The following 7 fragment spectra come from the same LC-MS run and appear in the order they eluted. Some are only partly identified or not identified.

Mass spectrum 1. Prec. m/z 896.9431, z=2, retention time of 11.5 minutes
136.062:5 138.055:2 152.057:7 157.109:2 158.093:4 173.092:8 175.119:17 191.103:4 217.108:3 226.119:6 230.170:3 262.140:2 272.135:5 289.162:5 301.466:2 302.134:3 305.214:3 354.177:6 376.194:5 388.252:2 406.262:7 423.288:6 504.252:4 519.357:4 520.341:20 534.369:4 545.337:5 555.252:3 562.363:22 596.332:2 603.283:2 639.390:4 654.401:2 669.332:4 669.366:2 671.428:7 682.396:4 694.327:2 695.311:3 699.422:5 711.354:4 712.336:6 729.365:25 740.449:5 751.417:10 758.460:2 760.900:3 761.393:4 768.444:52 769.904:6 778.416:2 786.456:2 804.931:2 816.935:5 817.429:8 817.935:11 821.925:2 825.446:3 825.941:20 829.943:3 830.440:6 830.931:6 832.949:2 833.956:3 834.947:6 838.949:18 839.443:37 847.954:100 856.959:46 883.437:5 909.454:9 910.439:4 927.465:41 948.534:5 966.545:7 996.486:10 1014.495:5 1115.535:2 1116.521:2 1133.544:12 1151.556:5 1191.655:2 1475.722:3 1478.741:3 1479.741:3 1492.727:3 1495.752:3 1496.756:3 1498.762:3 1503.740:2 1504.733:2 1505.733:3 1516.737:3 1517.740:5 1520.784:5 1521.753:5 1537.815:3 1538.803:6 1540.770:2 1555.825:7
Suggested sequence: [+304.2071]-TRHS[+79.9663]PTPQQSNR, 98%
Share of listed intensity explained: 51%
Taxon: Mus musculus
Residues the ladder does not order: P5-T6, P7-Q8
Peak annotations: 175.12 is y1, 289.16 is y2, 376.19 is y3, 504.25 is y4, 729.37 is y6, 927.47 is y8, 406.26 is b1, 562.36 is b2, 699.42 is b3, 1504.73 is b10, 157.11 is y1-H2O, 158.09 is y1-NH3, 272.14 is y2-NH3, 711.35 is y6-H2O, 712.34 is y6-NH3, 909.45 is y8-H2O, 910.44 is y8-NH3, 996.49 is y9-H3PO4, 1133.54 is y10-H3PO4, 545.34 is b2-NH3, 682.40 is b3-NH3, 768.44 is b4-H3PO4, 966.55 is b6-H3PO4, 1191.66 is b8-H3PO4, 596.33 is b8-H3PO4^2, 1520.78 is b11-H3PO4, 760.90 is b11-H3PO4^2, 534.37 is a2, 671.43 is a3, 847.95 is prec-H3PO4^2, 226.12 is int PQ, 354.18 is int PQQ, 555.25 is int PQQSN, 305.21 is intact tag, 1505.73 is b10 M+1

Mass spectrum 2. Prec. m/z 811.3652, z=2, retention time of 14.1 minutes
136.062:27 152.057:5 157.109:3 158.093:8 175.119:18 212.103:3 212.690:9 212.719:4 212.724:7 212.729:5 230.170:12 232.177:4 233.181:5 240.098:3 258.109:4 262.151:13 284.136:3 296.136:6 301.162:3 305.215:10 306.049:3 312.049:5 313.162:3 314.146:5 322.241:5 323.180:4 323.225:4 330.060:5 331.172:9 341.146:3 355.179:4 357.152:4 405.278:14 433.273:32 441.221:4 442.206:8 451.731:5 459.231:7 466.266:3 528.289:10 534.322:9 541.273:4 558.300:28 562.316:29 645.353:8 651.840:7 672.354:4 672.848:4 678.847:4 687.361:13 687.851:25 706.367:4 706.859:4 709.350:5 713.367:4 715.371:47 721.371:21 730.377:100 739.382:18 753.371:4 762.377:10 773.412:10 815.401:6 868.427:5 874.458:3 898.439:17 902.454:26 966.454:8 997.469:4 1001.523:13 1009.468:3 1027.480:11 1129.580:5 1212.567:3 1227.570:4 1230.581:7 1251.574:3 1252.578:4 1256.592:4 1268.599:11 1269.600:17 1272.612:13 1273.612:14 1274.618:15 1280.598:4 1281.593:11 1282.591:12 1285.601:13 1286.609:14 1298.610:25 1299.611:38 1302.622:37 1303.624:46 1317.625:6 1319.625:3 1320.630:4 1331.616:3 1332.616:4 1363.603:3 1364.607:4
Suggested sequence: [+304.2071]-QEM[+15.9949]QEVQS[+79.9663]SR, 95% or [+304.2071]-QEM[+15.9949]QEVQSS[+79.9663]R, 5%
Share of listed intensity explained: 25%
Taxon: Mus musculus
Residues the ladder does not order: Q4-E5, V6-S8
Peak annotations for the first candidate: 175.12 is y1, 262.15 is y2, 433.27 is b1, 562.32 is b2, 709.35 is b3, 966.45 is b5, 157.11 is y1-H2O, 158.09 is y1-NH3, 331.17 is y3-H3PO4, 459.23 is y4-H3PO4, 558.30 is y5-H3PO4, 815.40 is y7-H3PO4, 645.35 is b3-CH4SO, 773.41 is b4-CH4SO, 902.45 is b5-CH4SO, 1001.52 is b6-CH4SO, 1129.58 is b7-CH4SO, 405.28 is a1, 534.32 is a2, 762.38 is prec-H3PO4^2, 305.22 is intact tag

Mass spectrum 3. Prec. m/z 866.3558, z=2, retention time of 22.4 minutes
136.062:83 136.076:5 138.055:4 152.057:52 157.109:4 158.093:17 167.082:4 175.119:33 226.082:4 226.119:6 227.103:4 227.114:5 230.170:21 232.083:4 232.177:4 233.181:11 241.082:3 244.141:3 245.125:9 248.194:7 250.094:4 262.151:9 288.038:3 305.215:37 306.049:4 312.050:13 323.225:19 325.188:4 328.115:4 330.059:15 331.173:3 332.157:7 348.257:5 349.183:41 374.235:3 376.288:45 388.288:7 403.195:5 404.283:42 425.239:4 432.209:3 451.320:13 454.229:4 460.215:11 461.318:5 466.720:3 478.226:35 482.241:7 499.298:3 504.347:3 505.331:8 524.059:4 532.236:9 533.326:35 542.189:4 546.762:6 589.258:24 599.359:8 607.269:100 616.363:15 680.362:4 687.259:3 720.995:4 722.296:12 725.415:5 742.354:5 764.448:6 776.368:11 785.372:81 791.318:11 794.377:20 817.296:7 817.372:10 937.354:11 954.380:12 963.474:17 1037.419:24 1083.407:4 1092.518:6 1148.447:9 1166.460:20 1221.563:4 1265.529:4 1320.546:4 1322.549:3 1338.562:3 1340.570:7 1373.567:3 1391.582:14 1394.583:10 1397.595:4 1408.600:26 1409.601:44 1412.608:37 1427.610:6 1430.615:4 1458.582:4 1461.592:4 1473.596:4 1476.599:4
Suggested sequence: [+304.2071]-VEM[+15.9949]YS[+79.9663]DEESSR, 90%
Share of listed intensity explained: 40%
Taxon: Mus musculus
Residues the ladder does not order: Y4-S5
Peak annotations: 175.12 is y1, 262.15 is y2, 349.18 is y3, 478.23 is y4, 607.27 is y5, 722.30 is y6, 404.28 is b1, 533.33 is b2, 680.36 is b3, 157.11 is y1-H2O, 158.09 is y1-NH3, 244.14 is y2-H2O, 245.13 is y2-NH3, 331.17 is y3-H2O, 332.16 is y3-NH3, 460.22 is y4-H2O, 589.26 is y5-H2O, 791.32 is y7-H3PO4, 954.38 is y8-H3PO4, 616.36 is b3-CH4SO, 376.29 is a1, 505.33 is a2, 817.37 is prec-H3PO4^2, 136.08 is immonium Y, 305.22 is intact tag

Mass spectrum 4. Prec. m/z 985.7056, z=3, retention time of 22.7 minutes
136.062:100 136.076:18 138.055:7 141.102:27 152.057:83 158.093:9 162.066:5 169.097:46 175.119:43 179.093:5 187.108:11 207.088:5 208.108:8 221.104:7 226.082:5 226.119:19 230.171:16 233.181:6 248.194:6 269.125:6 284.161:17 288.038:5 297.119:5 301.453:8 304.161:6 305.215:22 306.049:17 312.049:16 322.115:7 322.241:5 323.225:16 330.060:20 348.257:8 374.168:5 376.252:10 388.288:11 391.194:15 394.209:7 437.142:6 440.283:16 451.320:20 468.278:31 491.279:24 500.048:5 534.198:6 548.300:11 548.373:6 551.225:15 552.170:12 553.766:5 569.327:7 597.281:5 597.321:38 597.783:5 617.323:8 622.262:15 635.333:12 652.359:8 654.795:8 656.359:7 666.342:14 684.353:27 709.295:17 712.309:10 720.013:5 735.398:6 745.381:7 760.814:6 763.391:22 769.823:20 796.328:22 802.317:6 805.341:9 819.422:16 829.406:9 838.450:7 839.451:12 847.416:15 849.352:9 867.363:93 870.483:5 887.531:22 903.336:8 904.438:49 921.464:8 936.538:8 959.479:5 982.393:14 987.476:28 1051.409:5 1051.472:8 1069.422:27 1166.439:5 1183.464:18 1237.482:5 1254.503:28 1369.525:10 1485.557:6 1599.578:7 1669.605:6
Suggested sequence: [+304.2071]-YESYGM[+15.9949]HSDDDANSDAS[+79.9663]SAC[+58.0055]SER, 35% or [+304.2071]-YESYGM[+15.9949]HSDDDANS[+79.9663]DASSAC[+58.0055]SER, 35% or [+304.2071]-YESYGM[+15.9949]HSDDDANSDASS[+79.9663]AC[+58.0055]SER, 20%
Taxon: Mus musculus
Peak annotations for the first candidate: 175.12 is y1, 304.16 is y2, 391.19 is y3, 468.28 is b1, 597.32 is b2, 684.35 is b3, 847.42 is b4, 904.44 is b5, 1051.47 is b6, 158.09 is y1-NH3, 374.17 is y3-NH3, 534.20 is y4-H2O, 1166.44 is y11-H3PO4, 1237.48 is y12-H3PO4, 666.34 is b3-H2O, 829.41 is b4-H2O, 987.48 is b6-CH4SO, 440.28 is a1, 569.33 is a2, 656.36 is a3, 819.42 is a4, 136.08 is immonium Y, 305.22 is intact tag

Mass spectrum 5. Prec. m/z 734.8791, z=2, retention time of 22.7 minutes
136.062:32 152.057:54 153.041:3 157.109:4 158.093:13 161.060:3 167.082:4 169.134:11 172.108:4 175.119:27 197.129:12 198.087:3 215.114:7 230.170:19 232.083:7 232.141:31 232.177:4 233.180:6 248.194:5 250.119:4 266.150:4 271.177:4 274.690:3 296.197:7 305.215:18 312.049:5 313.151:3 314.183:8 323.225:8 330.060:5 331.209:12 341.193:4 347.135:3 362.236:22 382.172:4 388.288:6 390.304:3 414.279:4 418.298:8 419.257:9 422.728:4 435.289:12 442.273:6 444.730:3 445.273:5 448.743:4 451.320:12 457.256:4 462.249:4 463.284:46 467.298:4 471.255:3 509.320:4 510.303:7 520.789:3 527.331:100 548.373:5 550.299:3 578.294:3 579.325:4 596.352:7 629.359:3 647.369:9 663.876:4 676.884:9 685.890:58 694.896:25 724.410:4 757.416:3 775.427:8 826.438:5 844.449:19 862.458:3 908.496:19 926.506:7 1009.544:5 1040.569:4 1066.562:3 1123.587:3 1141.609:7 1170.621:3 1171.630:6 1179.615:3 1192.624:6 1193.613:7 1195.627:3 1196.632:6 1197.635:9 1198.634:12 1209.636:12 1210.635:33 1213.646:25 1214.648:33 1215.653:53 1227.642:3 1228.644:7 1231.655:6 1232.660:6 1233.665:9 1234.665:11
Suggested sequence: [+304.2071]-GTPSQS[+79.9663]PVVGR, 99%
Share of listed intensity explained: 43%
Taxon: Mus musculus
Residues the ladder does not order: P3-S4, P7-V8
Peak annotations: 175.12 is y1, 232.14 is y2, 331.21 is y3, 527.33 is y5, 362.24 is b1, 463.28 is b2, 647.37 is b4, 775.43 is b5, 157.11 is y1-H2O, 158.09 is y1-NH3, 215.11 is y2-NH3, 314.18 is y3-NH3, 510.30 is y5-NH3, 596.35 is y6-H3PO4, 724.41 is y7-H3PO4, 908.50 is y9-H3PO4, 1009.54 is y10-H3PO4, 445.27 is b2-H2O, 629.36 is b4-H2O, 757.42 is b5-H2O, 844.45 is b6-H3PO4, 1040.57 is b8-H3PO4, 435.29 is a2, 685.89 is prec-H3PO4^2, 296.20 is int PVV, 313.15 is int PSQ, 305.22 is intact tag

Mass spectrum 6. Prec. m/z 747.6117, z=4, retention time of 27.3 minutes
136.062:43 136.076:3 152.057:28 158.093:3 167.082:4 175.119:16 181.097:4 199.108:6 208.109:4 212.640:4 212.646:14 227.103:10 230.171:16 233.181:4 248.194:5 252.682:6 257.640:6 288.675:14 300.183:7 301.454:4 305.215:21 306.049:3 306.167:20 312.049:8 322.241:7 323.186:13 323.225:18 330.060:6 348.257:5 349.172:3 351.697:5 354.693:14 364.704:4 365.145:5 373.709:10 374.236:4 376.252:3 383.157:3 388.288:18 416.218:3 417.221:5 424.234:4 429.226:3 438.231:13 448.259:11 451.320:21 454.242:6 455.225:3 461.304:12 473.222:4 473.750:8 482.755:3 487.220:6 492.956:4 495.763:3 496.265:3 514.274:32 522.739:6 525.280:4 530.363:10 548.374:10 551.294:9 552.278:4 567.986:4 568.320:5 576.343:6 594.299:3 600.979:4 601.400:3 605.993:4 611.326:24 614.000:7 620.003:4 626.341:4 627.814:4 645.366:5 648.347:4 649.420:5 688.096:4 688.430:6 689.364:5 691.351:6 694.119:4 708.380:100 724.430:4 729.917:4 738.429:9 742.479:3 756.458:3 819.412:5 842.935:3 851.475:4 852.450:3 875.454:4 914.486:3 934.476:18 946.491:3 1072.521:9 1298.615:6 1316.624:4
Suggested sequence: [+304.2071]-RDS[+79.9663]TEAPK[+304.2071]PESS[+79.9663]PEPPPGQGR, 75% or [+304.2071]-RDS[+79.9663]TEAPK[+304.2071]PES[+79.9663]SPEPPPGQGR, 20%
Peak annotations for the first candidate: 175.12 is y1, 417.22 is y4, 514.27 is y5, 257.64 is y5^2, 611.33 is y6, 306.17 is y6^2, 708.38 is y7, 354.69 is y7^2, 934.48 is y9, 1072.52 is y17^2, 576.34 is b2, 288.68 is b2^2, 487.22 is b5^2, 522.74 is b6^2, 525.28 is b8^3, 158.09 is y1-NH3, 594.30 is y6-NH3, 691.35 is y7-NH3, 819.41 is y8-H2O, 1316.62 is y13-H3PO4, 645.37 is b3-H3PO4, 323.19 is b3-H3PO4^2, 373.71 is b4-H3PO4^2, 875.45 is b5-H3PO4, 438.23 is b5-H3PO4^2, 946.49 is b6-H3PO4, 473.75 is b6-H3PO4^2, 738.43 is b8-H3PO4^2, 851.48 is b10-H3PO4^2, 199.11 is int PE-CO, 227.10 is int PE, 530.36 is int PK[+304.2071], 601.40 is int APK[+304.2071], 756.46 is int PK[+304.2071]PE, 305.22 is intact tag

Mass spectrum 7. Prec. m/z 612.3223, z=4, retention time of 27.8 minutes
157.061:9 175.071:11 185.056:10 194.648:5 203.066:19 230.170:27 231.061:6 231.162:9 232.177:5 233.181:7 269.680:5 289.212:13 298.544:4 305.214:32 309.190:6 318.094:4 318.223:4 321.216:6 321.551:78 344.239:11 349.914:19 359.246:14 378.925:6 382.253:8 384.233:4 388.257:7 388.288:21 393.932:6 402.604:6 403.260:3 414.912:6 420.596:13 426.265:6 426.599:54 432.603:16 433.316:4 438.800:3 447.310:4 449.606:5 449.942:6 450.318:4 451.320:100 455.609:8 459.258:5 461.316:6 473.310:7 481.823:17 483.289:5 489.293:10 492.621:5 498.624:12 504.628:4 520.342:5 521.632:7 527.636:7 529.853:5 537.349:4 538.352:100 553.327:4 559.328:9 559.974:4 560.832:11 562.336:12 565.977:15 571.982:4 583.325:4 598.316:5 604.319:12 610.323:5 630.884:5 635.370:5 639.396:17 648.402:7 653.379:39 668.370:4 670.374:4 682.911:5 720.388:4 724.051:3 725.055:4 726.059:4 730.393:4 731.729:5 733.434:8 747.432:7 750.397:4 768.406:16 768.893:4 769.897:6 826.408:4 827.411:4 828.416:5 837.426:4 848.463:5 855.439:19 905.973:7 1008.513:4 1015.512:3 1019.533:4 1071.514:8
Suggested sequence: [+304.2071]-RK[+304.2071]S[+79.9663]LSDSESDDSK[+304.2071], 90% or [+304.2071]-RK[+304.2071]SLS[+79.9663]DSESDDSK[+304.2071], 10%
Share of listed intensity explained: 39%
Taxon: Mus musculus
Residues the ladder does not order: S3-D6, S7-E8
Peak annotations for the first candidate: 451.32 is y1, 538.35 is y2, 269.68 is y2^2, 653.38 is y3, 768.41 is y4, 855.44 is y5, 1071.51 is y7, 461.32 is b1, 231.16 is b1^2, 447.31 is b2^2, 298.54 is b2^3, 459.26 is b6^3, 520.34 is y2-H2O, 635.37 is y3-H2O, 750.40 is y4-H2O, 837.43 is y5-H2O, 438.80 is b2-NH3^2, 481.82 is b3-H3PO4^2, 639.40 is b6-H3PO4^2, 682.91 is b7-H3PO4^2, 747.43 is b8-H3PO4^2, 848.46 is b10-H3PO4^2, 905.97 is b11-H3PO4^2, 318.09 is int SDD, 305.21 is intact tag

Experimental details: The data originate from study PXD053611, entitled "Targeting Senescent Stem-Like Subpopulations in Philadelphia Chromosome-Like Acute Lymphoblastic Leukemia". Material from Mus musculus was analysed. Recorded for this sample: run type: fraction series; material: leukemia cells from xenograft; health: CRLF2-rearranged Ph-like B-cell acute lymphoblastic leukemia; treatment: ruxolitinib in vivo; extract: TiO2 phosphopeptide enrichment; mixed channels: ruxolitinib 0, 3, 7, 28, 56 days in two xenograft models; fraction: 9. Protein cleavage by trypsin. The spectra come from Q Exactive HF, and fragmentation was by HCD.